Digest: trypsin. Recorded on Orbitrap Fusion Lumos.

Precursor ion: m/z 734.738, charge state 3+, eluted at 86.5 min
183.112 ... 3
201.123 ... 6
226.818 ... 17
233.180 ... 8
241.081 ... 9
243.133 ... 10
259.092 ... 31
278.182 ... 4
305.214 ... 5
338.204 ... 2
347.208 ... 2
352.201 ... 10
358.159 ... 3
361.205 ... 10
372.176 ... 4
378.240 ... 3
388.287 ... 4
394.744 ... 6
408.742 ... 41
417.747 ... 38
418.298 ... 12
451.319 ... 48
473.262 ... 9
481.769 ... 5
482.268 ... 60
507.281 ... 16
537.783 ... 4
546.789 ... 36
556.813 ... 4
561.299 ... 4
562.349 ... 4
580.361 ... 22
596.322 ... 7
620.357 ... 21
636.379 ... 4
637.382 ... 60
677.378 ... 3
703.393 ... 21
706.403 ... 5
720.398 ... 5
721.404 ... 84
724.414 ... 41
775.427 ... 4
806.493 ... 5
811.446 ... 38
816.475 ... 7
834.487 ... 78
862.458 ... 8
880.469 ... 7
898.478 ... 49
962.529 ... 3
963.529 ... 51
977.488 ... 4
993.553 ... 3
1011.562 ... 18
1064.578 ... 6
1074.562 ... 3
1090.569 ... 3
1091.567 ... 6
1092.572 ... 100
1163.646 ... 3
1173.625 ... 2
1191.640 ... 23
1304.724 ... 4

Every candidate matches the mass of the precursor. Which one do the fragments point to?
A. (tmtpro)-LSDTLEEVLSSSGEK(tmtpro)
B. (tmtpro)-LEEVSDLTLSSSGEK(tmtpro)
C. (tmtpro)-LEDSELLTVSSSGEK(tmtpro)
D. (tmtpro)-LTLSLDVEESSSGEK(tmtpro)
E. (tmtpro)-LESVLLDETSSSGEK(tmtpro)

A

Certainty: 0.99
Ion assignments:
1092.57 b7
721.40 b4
834.49 b5
637.38 y3
963.53 b6
898.48 y6
451.32 y1
724.41 y4
811.45 y5
259.09 internal EE
1191.64 b8
580.36 y2
703.39 b4-H2O
620.36 b3
1011.56 y7
418.30 b1
243.13 internal LE
241.08 internal EE-H2O
816.48 b5-H2O
880.47 y6-H2O
201.12 internal LS
1064.58 a7
305.21 intact tag
706.40 y4-H2O
806.49 a5
372.18 internal LEE
562.35 y2-H2O
1304.72 b9
183.11 internal LS-H2O
1163.65 a8
358.16 internal EEV
993.55 y7-H2O
1074.56 b7-H2O
1173.63 b8-H2O